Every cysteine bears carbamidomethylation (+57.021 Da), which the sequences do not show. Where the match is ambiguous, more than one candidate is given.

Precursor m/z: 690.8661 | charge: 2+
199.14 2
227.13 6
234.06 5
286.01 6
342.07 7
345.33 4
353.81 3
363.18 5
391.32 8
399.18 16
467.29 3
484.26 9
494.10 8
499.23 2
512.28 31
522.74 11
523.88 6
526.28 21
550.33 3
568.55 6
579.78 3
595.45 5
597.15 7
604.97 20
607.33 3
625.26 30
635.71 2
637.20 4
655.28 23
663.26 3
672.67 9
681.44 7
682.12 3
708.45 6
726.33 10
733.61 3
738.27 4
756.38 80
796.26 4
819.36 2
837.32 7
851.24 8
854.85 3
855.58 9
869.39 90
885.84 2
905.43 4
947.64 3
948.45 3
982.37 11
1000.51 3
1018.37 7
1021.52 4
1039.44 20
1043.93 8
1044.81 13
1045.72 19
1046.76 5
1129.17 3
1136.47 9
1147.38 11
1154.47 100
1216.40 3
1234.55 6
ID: LIDGLLTEYESK (99%)
Molecular formula: C62H101N13O22
Theoretical neutral mass: 1379.7184 Da
Share of listed intensity explained: 74%
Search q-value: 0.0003
Protein's organism: Oryza sativa
Neutral mass: 1379.718 Da
Residues whose order the peaks leave open: none
Peak labels:
199.14 2 a(2)
227.13 6 b(2)
234.06 5 y(2)
286.01 6 ?
342.07 7 b(3)
345.33 4 ?
353.81 3 ?
363.18 5 y(3)
391.32 8 ?
399.18 16 b(4)
467.29 3 ?
484.26 9 a(5)
494.10 8 ?
499.23 2 ?
512.28 31 b(5)
522.74 11 ?
523.88 6 ?
526.28 21 y(4)
550.33 3 ?
568.55 6 ?
579.78 3 ?
595.45 5 ?
597.15 7 ?
604.97 20 ?
607.33 3 b(6)-18
625.26 30 b(6)
635.71 2 ?
637.20 4 y(5)-18
655.28 23 y(5)
663.26 3 ?
672.67 9 ?
681.44 7 ?
682.12 3 ?
708.45 6 b(7)-18
726.33 10 b(7)
733.61 3 ?
738.27 4 y(6)-18
756.38 80 y(6)
796.26 4 ?
819.36 2 ?
837.32 7 b(8)-18
851.24 8 y(7)-18
854.85 3 ?
855.58 9 b(8)
869.39 90 y(7)
885.84 2 ?
905.43 4 ?
947.64 3 ?
948.45 3 ?
982.37 11 y(8)
1000.51 3 b(9)-18
1018.37 7 b(9)
1021.52 4 y(9)-18
1039.44 20 y(9)
1043.93 8 ?
1044.81 13 ?
1045.72 19 ?
1046.76 5 ?
1129.17 3 ?
1136.47 9 y(10)-18
1147.38 11 b(10)
1154.47 100 y(10)
1216.40 3 ?
1234.55 6 b(11)

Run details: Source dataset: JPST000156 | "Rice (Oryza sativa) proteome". The sample derives from Oryza sativa. Recorded for this sample: material: undifferentiated cultured cells; extract: tryptic digest. Proteolysis was carried out with trypsin. Source instrument: LTQ Orbitrap. Fragments were measured at unit resolution, so match them within 0.5 m/z.